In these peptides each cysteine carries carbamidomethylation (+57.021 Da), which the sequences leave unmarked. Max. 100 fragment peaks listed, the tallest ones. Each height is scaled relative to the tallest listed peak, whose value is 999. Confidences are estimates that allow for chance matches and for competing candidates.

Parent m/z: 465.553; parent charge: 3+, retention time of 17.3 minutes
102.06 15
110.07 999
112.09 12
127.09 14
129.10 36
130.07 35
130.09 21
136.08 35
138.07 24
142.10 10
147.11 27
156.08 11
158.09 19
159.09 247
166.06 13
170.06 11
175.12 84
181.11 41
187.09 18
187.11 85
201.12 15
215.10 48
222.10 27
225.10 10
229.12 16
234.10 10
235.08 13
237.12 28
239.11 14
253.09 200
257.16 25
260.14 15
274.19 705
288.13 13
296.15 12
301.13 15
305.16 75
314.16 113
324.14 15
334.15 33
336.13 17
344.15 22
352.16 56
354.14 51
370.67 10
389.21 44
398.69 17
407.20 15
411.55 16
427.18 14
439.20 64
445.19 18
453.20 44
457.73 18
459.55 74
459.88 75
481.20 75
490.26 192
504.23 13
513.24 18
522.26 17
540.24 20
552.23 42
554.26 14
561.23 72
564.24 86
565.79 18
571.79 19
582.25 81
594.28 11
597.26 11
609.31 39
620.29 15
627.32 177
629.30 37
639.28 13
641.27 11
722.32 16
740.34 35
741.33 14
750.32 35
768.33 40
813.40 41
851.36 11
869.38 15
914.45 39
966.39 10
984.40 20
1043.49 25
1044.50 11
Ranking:
#1 HDVETWHTDVR	99%
Modifications: none
Elemental formula: C60H87N19O20
Calculated monoisotopic mass: 1393.6375 Da
Share of listed intensity explained: 87%
Backbone bonds with an ion: 10 of 10
Protein match: oligopeptidase A (prlC, A0A6L9JNL0)
Position in protein: 382-392
Organism: Photorhabdus laumondii
Fragment ions: 102.06 is imm(E), 110.07 is imm(H), 112.09 is imm(R-NH3), 158.09 is y(1)-NH3, 159.09 is imm(W), 175.12 is y(1), 187.11 is internal DV-CO, 201.12 is internal VE-CO, 215.10 is internal DV, 225.10 is a(2), 229.12 is internal VE, 235.08 is b(2)-H2O, 237.12 is y(4)-NH3++, 239.11 is internal HT, 253.09 is b(2), 257.16 is y(2)-NH3, 260.14 is internal TW-CO, 274.19 is y(2), 288.13 is internal TW, 296.15 is internal WH-CO, 305.16 is y(5)-H2O++, 314.16 is y(5)++, 324.14 is internal WH, 334.15 is b(3)-H2O, 336.13 is internal HTD-H2O, 344.15 is internal DVE, 352.16 is b(3), 354.14 is internal HTD, 389.21 is y(3), 398.69 is y(6)-NH3++, 407.20 is y(6)++, 445.19 is internal DVET, 453.20 is b(7)++, 457.73 is y(7)++, 459.55 is precursor-H2O+++, 459.88 is precursor-H2O+++ M+1, 481.20 is b(4), 490.26 is y(4), 513.24 is y(8)-H2O++, 552.23 is b(9)-H2O++, 554.26 is a(5), 561.23 is b(9)++, 564.24 is b(5)-H2O, 571.79 is y(9)++, 582.25 is b(5), 609.31 is y(5)-H2O, 620.29 is y(10)-H2O++, 627.32 is y(5), 629.30 is y(10)++, 740.34 is a(6), 741.33 is a(6) M+1, 750.32 is b(6)-H2O, 768.33 is b(6), 813.40 is y(6), 914.45 is y(7), 1043.49 is y(8), 1044.50 is y(8) M+1

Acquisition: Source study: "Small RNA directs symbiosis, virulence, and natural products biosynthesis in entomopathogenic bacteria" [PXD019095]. Taxon: Photorhabdus laumondii. The digestion used trypsin. The data come from Q Exactive.